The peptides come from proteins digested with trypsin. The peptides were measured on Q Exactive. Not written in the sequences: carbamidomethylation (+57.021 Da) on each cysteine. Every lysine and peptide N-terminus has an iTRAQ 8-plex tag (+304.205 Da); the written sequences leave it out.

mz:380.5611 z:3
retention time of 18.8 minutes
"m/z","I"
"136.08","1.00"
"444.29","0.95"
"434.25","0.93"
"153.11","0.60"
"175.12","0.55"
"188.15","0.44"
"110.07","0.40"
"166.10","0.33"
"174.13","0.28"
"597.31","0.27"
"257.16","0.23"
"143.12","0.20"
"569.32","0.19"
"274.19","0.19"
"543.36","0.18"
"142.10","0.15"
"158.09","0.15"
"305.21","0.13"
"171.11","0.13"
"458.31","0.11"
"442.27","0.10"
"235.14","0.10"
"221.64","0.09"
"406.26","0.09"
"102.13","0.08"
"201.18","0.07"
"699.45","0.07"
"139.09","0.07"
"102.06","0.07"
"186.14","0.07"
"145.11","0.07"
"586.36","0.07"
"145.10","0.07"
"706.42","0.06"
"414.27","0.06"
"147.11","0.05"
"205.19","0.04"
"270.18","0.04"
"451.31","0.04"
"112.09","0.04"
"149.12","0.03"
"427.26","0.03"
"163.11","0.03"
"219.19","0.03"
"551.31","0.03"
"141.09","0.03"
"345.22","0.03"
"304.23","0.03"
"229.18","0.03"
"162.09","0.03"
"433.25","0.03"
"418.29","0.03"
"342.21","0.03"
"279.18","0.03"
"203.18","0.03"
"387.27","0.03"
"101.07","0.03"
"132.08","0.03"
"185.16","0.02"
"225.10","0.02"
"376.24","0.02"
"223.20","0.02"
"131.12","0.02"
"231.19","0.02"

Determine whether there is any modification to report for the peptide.
No modifications to list.

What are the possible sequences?
EYVGIVR
How sure: 99%

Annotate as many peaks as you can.
Y immonium = 136.08 | y4 = 444.29 | b1 = 434.25 | y1 = 175.12 | b2 = 597.31 | y2-NH3 = 257.16 | internal-GI-CO = 143.12 | a2 = 569.32 | y2 = 274.19 | y5 = 543.36 | y1-NH3 = 158.09 | internal-GI = 171.11 | a1 = 406.26 | E immonium = 102.06 | y6 = 706.42 | internal-VGI = 270.18 | R-NH3 immonium = 112.09 | y4-NH3 = 427.26 | y3 = 387.27

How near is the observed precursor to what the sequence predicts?
Since the calculated m/z is 380.5624, the error works out to -3.4 ppm.

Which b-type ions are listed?
b1 and b2.

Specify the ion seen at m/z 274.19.
m/z 274.19 is identified as y2, representing the last 2 residues (VR), charge 1+.

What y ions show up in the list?
y1, y2, y3, y4, y5 and y6.